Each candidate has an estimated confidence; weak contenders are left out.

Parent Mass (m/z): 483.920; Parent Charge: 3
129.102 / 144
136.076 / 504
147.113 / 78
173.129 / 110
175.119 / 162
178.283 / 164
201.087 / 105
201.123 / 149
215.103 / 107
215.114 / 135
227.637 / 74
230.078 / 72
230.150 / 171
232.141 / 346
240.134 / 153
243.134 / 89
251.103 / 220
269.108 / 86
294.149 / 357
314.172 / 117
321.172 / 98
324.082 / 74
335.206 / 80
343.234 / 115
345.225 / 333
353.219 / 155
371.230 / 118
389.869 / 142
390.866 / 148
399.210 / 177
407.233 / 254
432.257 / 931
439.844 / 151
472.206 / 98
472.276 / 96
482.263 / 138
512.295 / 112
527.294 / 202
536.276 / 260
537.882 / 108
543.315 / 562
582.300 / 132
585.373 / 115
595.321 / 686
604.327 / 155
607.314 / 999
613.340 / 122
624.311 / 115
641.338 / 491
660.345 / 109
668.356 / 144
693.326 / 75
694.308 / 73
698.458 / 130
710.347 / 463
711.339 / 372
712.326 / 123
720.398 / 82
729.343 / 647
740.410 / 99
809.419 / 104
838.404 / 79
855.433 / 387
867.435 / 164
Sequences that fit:
* NQRLEVDYSIGR: 99%
Mods: none
Bond coverage: 11 of 11
Taxon: Homo sapiens
Precursor neutral mass: 1448.738 Da
Order not fixed by the main ion series: none
Fragment ions:
129.102 / 144 [n/a]
136.076 / 504 [imm(Y)]
147.113 / 78 [n/a]
173.129 / 110 [int(SI-CO)]
175.119 / 162 [y1]
178.283 / 164 [n/a]
201.087 / 105 [n/a]
201.123 / 149 [int(SI)]
215.103 / 107 [int(VD)]
215.114 / 135 [a2]
227.637 / 74 [n/a]
230.078 / 72 [n/a]
230.150 / 171 [n/a]
232.141 / 346 [y2]
240.134 / 153 [n/a]
243.134 / 89 [int(LE)]
251.103 / 220 [int(YS)]
269.108 / 86 [n/a]
294.149 / 357 [n/a]
314.172 / 117 [n/a]
321.172 / 98 [b5²⁺]
324.082 / 74 [n/a]
335.206 / 80 [n/a]
343.234 / 115 [n/a]
345.225 / 333 [y3]
353.219 / 155 [n/a]
371.230 / 118 [n/a]
389.869 / 142 [n/a]
390.866 / 148 [n/a]
399.210 / 177 [b3]
407.233 / 254 [n/a]
432.257 / 931 [y4]
439.844 / 151 [n/a]
472.206 / 98 [n/a]
472.276 / 96 [n/a]
482.263 / 138 [n/a]
512.295 / 112 [b4]
527.294 / 202 [int(QRLE)]
536.276 / 260 [n/a]
537.882 / 108 [n/a]
543.315 / 562 [n/a]
582.300 / 132 [n/a]
585.373 / 115 [n/a]
595.321 / 686 [y5]
604.327 / 155 [y10²⁺]
607.314 / 999 [n/a]
613.340 / 122 [a5]
624.311 / 115 [b5-NH3]
641.338 / 491 [b5]
660.345 / 109 [n/a]
668.356 / 144 [y11²⁺]
693.326 / 75 [y6-NH3]
694.308 / 73 [n/a]
698.458 / 130 [n/a]
710.347 / 463 [y6]
711.339 / 372 [n/a]
712.326 / 123 [n/a]
720.398 / 82 [n/a]
729.343 / 647 [n/a]
740.410 / 99 [b6]
809.419 / 104 [y7]
838.404 / 79 [b7-NH3]
855.433 / 387 [b7]
867.435 / 164 [n/a]

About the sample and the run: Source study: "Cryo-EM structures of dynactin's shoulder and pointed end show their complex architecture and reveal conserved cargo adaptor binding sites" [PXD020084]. The sample was obtained from Homo sapiens. Sample details: run type: fraction series; material: purified dynactin complex from brain; treatment: BS3 crosslinking; dose: 1.5 mM BS3; time: 2 hours crosslinking at 4 °C; extract: strong cation exchange crosslink enrichment; fraction: SCX fractions 18-19. Peptides were produced with trypsin as the protease. The instrument used was Orbitrap Fusion Lumos.